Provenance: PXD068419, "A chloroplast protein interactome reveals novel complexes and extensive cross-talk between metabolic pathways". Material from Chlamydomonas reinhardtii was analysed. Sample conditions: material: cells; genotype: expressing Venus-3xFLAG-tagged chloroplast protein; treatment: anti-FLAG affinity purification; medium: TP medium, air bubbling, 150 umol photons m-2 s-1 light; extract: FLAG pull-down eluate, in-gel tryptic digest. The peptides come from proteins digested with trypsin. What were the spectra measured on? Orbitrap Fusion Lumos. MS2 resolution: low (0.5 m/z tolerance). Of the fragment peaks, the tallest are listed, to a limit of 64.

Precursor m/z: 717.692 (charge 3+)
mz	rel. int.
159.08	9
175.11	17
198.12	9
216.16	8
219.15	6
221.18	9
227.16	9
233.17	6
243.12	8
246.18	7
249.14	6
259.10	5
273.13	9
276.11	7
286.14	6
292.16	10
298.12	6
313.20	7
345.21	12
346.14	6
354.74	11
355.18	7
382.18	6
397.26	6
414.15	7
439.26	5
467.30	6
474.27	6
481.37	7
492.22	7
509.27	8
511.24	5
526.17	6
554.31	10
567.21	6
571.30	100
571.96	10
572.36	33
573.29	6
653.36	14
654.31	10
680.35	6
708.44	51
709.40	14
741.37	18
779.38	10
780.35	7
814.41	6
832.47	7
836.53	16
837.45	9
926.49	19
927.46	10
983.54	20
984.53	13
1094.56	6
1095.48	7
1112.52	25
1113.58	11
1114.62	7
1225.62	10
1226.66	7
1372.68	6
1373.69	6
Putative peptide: TGNSKGYAFIEFQHPEVAR
Confidence in the match: secure, 99%
Mods: none; Monoisotopic mass: 2150.0545 Da; Matched intensity: 60%; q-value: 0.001; Source protein: Uncharacterized protein (CHLRE_08g368500v5, A8J450); Position in protein: 61-79; Protein's organism: Chlamydomonas reinhardtii; Measured neutral mass: 2150.054 Da
Fragment ions: 175.11 (y1+ +R), 246.18 (y2+ +A), 345.21 (y3+ +V), 474.27 (y4+ +E), 571.30 (y5+ +P), 286.14 (y5++), 836.53 (y7+ +QH), 983.54 (y8+ +F), 492.22 (y8++), 1112.52 (y9+ +E), 1225.62 (y10+ +I), 1372.68 (y11+ +F), 832.47 (y14++ +GYA), 159.08 (b2+ +TG), 273.13 (b3+ +N), 779.38 (b8+), 926.49 (b9+ +F), 554.31 (y5-NH3+), 1094.56 (y9-H2O+), 511.24 (b10-H2O++), 680.35 (a7+), 354.74 (b7++ or y6++), 708.44 (y6+ or b7+), 780.35 (b8+ isotope), 837.45 (y7+ isotope), 927.46 (b9+ isotope), 984.53 (y8+ isotope), 1113.58 (y9+ isotope), 1226.66 (y10+ isotope), 1373.69 (y11+ isotope)